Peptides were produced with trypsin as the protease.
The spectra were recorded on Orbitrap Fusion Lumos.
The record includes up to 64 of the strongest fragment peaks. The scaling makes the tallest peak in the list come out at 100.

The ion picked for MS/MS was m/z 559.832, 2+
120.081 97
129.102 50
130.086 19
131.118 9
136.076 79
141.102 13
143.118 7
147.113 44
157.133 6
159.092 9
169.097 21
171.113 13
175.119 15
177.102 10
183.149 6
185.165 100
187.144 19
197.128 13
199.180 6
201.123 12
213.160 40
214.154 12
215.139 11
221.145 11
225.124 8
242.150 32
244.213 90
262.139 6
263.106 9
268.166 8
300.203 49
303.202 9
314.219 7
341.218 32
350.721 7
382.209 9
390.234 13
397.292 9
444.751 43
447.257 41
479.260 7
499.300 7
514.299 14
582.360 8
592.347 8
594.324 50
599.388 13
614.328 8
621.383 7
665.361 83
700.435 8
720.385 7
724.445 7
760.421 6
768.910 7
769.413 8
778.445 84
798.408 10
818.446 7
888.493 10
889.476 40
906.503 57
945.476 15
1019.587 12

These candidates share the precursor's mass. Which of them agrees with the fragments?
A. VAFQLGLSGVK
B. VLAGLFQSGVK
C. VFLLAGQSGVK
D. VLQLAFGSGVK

D
Counting the matched b and y ions gives 5 for A, 9 for B, 4 for C and 11 for D.

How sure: firm
Matched peaks: Imm-F 120.081, y1-H2O 129.102, y1-NH3 130.086, y1 147.113, a2 185.165, b2 213.160, int LQ-CO 214.154, int LQ 242.150, y3 303.202, b3 341.218, y4 390.234, y9-H2O²⁺ 444.751, y5 447.257, y6 594.324, y7 665.361, y8 778.445, y9-H2O 888.493, y9-NH3 889.476, y9 906.503, y10 1019.587